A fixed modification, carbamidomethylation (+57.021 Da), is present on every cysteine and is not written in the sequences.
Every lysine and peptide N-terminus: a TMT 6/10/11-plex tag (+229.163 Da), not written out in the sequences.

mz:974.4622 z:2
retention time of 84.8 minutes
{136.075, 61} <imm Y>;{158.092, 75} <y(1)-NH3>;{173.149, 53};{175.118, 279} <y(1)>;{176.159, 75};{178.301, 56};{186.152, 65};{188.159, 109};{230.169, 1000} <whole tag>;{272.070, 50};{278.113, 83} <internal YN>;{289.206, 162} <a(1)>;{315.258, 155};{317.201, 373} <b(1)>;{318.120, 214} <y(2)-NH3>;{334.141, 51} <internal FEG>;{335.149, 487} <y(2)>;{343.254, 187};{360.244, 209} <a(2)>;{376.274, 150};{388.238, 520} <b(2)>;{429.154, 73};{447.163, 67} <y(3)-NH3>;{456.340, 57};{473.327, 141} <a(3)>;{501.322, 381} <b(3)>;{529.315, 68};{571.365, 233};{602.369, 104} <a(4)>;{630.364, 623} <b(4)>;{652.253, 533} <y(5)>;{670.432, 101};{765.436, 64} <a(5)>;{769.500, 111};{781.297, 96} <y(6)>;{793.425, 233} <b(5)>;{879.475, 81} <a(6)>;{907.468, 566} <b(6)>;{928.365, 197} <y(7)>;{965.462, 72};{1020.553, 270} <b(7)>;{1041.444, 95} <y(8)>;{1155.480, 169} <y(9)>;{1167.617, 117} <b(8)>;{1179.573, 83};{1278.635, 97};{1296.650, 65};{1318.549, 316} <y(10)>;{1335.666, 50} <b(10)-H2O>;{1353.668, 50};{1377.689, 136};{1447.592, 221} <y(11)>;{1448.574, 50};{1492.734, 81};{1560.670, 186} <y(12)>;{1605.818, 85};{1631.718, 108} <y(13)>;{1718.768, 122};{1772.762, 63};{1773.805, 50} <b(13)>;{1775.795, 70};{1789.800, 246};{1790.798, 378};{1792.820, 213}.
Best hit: SALEYNIFEGMECR (prob. 99%)
PTMs: only the fixed ones
Theoretical neutral mass: 1946.9069 Da
Mass error: +1.5 ppm
Intensity explained: 71%
Bonds covered: 11 of 13
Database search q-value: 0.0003
Protein match: Dihydropyrimidinase-related protein 2 (Dpysl2, O08553)
Position in protein: 427-440
Neutral mass: 1946.910 Da
Termini: one end was not made by the enzyme
Order not fixed by the main ion series: G10-E12

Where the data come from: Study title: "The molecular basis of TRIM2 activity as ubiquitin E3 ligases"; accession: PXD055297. Species listed for the study: Homo sapiens and Mus musculus. Conditions of this sample: method: TMT isobaric labelling, high pH reversed-phase fractionation, nanoLC-MS/MS DDA; fraction: fraction 11. Protein cleavage by trypsin. Fragmentation technique: HCD.